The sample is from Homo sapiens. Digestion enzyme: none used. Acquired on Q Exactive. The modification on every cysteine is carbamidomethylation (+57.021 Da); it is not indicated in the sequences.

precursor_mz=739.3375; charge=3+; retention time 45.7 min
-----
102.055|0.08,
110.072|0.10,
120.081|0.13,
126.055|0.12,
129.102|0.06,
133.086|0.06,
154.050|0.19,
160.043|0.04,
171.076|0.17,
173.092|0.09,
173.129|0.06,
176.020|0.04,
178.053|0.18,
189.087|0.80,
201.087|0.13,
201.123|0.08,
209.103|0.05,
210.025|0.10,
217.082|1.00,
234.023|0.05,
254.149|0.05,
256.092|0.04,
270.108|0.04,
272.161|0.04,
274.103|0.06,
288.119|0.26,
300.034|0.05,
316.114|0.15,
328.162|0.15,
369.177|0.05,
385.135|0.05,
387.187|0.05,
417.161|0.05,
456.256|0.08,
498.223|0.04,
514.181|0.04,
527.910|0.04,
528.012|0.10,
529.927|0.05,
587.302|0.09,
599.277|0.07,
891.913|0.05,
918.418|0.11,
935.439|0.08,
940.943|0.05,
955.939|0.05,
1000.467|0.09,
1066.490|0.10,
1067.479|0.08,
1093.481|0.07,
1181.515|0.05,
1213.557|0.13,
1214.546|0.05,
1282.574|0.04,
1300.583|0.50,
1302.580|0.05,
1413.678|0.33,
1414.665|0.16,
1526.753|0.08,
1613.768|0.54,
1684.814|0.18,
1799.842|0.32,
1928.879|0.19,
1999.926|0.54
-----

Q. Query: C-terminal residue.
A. Threonine, written T.

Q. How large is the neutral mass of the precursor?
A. With 1.00728 as the proton mass, (m/z − 1.00728) × 3 = 2214.991 Da.

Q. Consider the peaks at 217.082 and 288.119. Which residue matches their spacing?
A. Subtraction gives 71.037, which matches the residue mass of alanine (A) (71.037).

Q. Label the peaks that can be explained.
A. 328.16: y3 +HAT; 456.26: y4 +K; 587.30: y5 +M; 935.44: y8 +QGY; 1066.49: y9 +M; 1213.56: y10 +F; 1300.58: y11 +S; 1413.68: y12 +L; 1526.75: y13 +L; 1613.77: y14 +S; 1684.81: y15 +A; 1799.84: y16 +D; 1928.88: y17 +E; 1999.93: y18 +A; 1000.47: y18++; 217.08: b2 +SE; 288.12: b3 +A; 417.16: b4 +E; 102.06: y1-H2O; 173.09: y2-H2O; 918.42: y8-NH3; 1282.57: y11-H2O; 891.91: y16-NH3++; 955.94: y17-H2O++; 270.11: b3-H2O; 514.18: b5-H2O; 189.09: a2; 173.13: int. SL-CO; 201.09: int. EA; 201.12: int. SL; 209.10: int. HA; 254.15: int. ASL-H2O; 256.09: int. DAS-H2O; 272.16: int. ASL; 274.10: int. DAS; 316.11: int. AED; 387.19: int. DASL; 110.07: imm H; 120.08: imm F

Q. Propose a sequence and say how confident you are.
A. SEAEDASLLSFMQGYMKHAT
Confidence in the match: 99%

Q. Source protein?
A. Apolipoprotein C-III (APOC3, P02656), residues 21 to 40.

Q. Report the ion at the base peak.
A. The m/z 217.082 peak is b2, meaning the first 2 residues (SE), charge 1+.

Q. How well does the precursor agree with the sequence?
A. Expected m/z 739.3381; deviation -0.8 ppm.

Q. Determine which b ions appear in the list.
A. b2, b3 and b4.